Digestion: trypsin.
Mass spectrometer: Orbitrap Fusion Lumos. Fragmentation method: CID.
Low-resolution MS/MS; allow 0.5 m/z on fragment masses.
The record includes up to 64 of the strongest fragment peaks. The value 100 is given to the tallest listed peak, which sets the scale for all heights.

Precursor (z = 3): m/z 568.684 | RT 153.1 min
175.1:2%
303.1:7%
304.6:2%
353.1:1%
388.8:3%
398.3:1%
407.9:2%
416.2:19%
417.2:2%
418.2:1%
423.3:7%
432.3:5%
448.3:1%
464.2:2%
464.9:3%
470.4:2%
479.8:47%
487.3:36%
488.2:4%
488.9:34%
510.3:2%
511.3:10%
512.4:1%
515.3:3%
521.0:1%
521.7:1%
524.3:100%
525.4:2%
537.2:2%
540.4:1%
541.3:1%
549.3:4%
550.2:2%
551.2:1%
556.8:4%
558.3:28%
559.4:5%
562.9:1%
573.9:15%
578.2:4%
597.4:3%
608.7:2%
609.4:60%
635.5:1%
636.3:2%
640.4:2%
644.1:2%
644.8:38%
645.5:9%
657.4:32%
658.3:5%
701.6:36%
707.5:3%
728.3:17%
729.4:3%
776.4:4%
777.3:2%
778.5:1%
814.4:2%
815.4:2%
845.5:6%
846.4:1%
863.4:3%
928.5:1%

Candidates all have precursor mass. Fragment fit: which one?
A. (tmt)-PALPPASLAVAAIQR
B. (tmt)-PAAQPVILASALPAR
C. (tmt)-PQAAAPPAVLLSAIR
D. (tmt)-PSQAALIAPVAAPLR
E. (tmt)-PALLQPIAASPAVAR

Which one? A, (tmt)-PALPPASLAVAAIQR.

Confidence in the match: 0.99
Ion assignments: 175.1 (y(1)); 303.1 (y(2)); 416.2 (y(3)); 487.3 (y(4)); 558.3 (y(5)); 657.4 (y(6)); 728.3 (y(7)); 464.9 (y(9)++); 597.4 (y(12)++); 511.3 (b(3)); 776.4 (b(6)); 863.4 (b(7)); 432.3 (b(7)++); 488.9 (b(8)++); 524.3 (b(9)++); 573.9 (b(10)++); 609.4 (b(11)++); 644.8 (b(12)++); 701.6 (b(13)++); 845.5 (b(7)-H2O); 423.3 (b(7)-H2O++); 479.8 (b(8)-H2O++); 515.3 (b(9)-H2O++); 417.2 (y(3) iso1); 488.2 (y(4) iso1); 512.4 (b(3) iso1); 559.4 (y(5) iso1); 658.3 (y(6) iso1); 729.4 (y(7) iso1); 777.3 (b(6) iso1); 846.4 (b(7)-H2O iso1)